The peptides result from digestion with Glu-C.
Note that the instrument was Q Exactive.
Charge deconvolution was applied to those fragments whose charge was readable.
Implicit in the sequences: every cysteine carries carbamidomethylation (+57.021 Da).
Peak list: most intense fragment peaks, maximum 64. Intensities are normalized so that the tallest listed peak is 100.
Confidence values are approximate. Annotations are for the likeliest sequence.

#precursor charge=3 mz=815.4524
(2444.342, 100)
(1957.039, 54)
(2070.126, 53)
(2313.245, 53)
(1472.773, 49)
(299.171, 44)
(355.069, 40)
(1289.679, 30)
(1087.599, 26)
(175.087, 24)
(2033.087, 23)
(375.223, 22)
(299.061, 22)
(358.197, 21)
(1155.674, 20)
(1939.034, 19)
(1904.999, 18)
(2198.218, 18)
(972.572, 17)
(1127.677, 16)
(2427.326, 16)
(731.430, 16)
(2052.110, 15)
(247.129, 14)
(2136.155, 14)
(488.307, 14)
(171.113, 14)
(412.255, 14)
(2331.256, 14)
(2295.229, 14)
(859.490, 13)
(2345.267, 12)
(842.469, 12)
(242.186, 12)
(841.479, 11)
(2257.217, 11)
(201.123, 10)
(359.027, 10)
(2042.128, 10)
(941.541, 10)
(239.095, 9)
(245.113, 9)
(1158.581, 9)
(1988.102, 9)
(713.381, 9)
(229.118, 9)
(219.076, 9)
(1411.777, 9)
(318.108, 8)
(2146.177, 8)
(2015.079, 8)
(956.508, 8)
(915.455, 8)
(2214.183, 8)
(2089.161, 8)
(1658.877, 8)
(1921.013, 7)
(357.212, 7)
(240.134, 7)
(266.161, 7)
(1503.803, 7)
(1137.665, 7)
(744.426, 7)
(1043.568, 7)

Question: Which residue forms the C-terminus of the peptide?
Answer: Leucine or isoleucine [L/I].

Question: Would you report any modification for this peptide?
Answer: Yes. What should be reported: oxidation on W12.

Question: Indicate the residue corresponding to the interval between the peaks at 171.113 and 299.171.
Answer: Observed 128.058, residue mass 128.059, matched to glutamine (Q).

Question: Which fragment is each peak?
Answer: 2444.342 precursor | 1957.039 b17 | 2070.126 b18 | 2313.245 b20 | 1472.773 b13 | 299.171 b3 | 1289.679 y10 | 1087.599 y9 | 2033.087 y17 | 375.223 y3 | 358.197 y3-NH3 | 1155.674 b11 | 1939.034 b17-H2O | 1904.999 y16 | 2198.218 b19 | 972.572 y8 | 1127.677 a11 | 731.430 y6 | 2052.110 b18-H2O | 247.129 y2 | 488.307 y4 | 171.113 b2 | 412.255 b4 | 2295.229 b20-H2O | 859.490 y7 | 2345.267 y20 | 842.469 y7-NH3 | 242.186 LK internal | 841.479 y7-H2O | 2257.217 y19-NH3 | 2042.128 a18 | 941.541 b9 | 229.118 y2-H2O | 318.108 W[Oxidation]D internal | 2146.177 y18 | 2015.079 y17-H2O | 357.212 y3-H2O | 1503.803 y12 | 1137.665 b11-H2O

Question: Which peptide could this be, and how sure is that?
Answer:
#1 VAQLKKSADTLW[Oxidation]DIQKDLKDL	strong, 90%

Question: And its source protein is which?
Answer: L-lactate dehydrogenase B chain (LDHB, P07195), residues 314 to 334.